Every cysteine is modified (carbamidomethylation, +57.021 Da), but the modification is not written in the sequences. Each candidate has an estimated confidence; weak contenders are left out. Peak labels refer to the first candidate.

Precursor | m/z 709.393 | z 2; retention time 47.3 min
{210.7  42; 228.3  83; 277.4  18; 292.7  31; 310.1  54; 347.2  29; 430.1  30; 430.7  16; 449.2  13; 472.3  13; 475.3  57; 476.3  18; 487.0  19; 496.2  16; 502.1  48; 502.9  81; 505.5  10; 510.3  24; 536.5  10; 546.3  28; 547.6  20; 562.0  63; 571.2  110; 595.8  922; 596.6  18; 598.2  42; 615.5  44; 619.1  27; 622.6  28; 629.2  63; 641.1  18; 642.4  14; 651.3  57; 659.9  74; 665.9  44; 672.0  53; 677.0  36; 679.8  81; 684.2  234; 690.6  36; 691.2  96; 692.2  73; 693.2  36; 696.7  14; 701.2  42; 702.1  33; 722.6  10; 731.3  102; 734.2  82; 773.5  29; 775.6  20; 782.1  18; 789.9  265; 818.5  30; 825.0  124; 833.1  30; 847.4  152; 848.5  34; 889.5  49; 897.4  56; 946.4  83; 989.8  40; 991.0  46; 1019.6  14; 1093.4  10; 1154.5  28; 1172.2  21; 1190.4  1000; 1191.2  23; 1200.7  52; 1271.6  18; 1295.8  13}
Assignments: {"619.1": "y5", "734.2": "y6", "847.4": "y7", "946.4": "y8", "1190.4": "y10", "595.8": "y10(2+)", "659.9": "y11(2+)", "571.2": "b5", "684.2": "b6", "1154.5": "b10-H2O", "848.5": "y7+i"}
Proposed sequence: VQPFVIDPFEVK (near certain, 99%)
PTMs: none; Chemical formula: C69H104N14O18; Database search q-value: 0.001; Protein: L-ascorbate 6-phosphate lactonase (C8U37_11529, A0A2T5IGN2); Organism: Trichococcus patagoniensis; Measured neutral mass: 1416.771 Da; Order taken from the database: P3-F4, P8-K12

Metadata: Taxon: Trichococcus patagoniensis. Experimental condition: strain: DSM 18806T; material: cells; treatment: growth at 0 °C; extract: French press lysate, in-gel tryptic digest; fraction: gel slice c. Proteolysis was carried out with trypsin. MS instrument: LTQ Orbitrap | fragmentation: CID. The fragment scans are low resolution (about ±0.5 m/z).